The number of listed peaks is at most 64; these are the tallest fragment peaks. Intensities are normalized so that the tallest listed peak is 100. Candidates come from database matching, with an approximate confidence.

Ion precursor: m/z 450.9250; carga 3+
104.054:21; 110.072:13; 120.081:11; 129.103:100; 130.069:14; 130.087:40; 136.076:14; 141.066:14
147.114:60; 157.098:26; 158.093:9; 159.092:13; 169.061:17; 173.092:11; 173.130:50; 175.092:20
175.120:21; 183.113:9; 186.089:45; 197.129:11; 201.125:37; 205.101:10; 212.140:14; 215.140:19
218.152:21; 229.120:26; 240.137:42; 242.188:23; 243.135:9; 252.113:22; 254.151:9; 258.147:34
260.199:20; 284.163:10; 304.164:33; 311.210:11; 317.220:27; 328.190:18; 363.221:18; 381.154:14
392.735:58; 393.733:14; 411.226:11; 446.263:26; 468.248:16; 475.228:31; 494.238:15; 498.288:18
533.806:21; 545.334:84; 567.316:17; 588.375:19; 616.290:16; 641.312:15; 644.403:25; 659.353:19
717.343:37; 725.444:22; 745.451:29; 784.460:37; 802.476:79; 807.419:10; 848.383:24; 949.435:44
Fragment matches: 147.114 y1 +K; 260.199 y2 +L; 588.375 y6; 725.444 y7 +H; 363.221 y7(2+); 498.288 y10(2+) +GNV; 533.806 y11(2+) +A; 186.089 b2 +AN; 129.103 y1-18; 130.087 y1-17; 242.188 y2-18; 169.061 b2-17; 158.093 a2; 110.072 Imm-H
Assignment: ANVAGNVHGGTILK, probability 0.99
Monoisotopic mass: 1349.7415 Da | Cleavages seen: 7 of 13 | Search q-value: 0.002 | Protein: Cytosolic acyl coenzyme A thioester hydrolase (ACOT7, O00154) | Position in protein: 65-78 | Organism: Homo sapiens | Order not fixed by the main ion series: A1-N2, G5-V7, G9-I12

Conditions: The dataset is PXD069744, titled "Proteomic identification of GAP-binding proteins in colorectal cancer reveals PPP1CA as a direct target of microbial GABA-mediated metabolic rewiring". The sample material stems from Homo sapiens. Experimental condition: strain: RKO; material: cell lysate; health: colorectal cancer; treatment: glyceraldehyde 3-phosphate. Protease used: trypsin. Instrument used: Orbitrap Fusion Lumos. Fragmentation used: HCD.